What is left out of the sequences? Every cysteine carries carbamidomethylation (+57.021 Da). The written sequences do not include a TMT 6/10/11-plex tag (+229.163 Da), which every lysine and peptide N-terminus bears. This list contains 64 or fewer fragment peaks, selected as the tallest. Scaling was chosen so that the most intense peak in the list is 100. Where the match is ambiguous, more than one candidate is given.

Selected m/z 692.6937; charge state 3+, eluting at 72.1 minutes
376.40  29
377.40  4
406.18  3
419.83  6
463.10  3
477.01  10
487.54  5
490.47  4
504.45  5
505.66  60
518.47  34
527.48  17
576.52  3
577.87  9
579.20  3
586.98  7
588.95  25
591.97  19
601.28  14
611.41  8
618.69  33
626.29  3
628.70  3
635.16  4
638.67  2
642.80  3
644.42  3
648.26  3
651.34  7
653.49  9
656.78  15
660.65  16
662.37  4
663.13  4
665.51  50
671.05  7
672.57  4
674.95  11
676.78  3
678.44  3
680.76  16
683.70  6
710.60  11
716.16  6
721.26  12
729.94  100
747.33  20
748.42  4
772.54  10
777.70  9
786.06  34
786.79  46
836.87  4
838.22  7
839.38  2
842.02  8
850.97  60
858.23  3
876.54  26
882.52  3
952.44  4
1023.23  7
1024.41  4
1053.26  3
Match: EHDVQNTFEELEK (near certain)
Modified residues: only the fixed ones | Molecular formula: C85[13C]8H144N20[15N]2O31 | Calculated mass: 2075.0577 Da | Precursor mass error: +0.8 ppm | Backbone bonds with an ion: 9 of 12 | Stretches of unproven order: E1-D3, Q5-N6
Interpreted peaks: y1 376.40 | y1 13C 377.40 | b6++ 477.01 | y2-H2O 487.54 | y2 505.66 | b7-H2O++ 518.47 | b7++ 527.48 | b8-H2O++ 591.97 | b8++ 601.28 | b3 611.41 | y3 618.69 | b9++ 665.51 | b4 710.60 | b10-H2O++ 721.26 | b10++ 729.94 | b11-H2O++ 777.70 | b11++ 786.79 | b12++ 850.97 | y5 876.54

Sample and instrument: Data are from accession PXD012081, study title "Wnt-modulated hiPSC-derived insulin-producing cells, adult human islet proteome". Taxon: Homo sapiens. Sample details: run type: fraction series; material: hiPSC-derived pancreatic endocrine cells and adult pancreatic islets (mixed in TMT pool); extract: basic pH reversed-phase peptide fraction. Peptides were produced with trypsin as the protease. The peptide ions were fragmented by CID; the mass spectrometer was Orbitrap Fusion. Expect fragment mass errors of up to 0.5 m/z.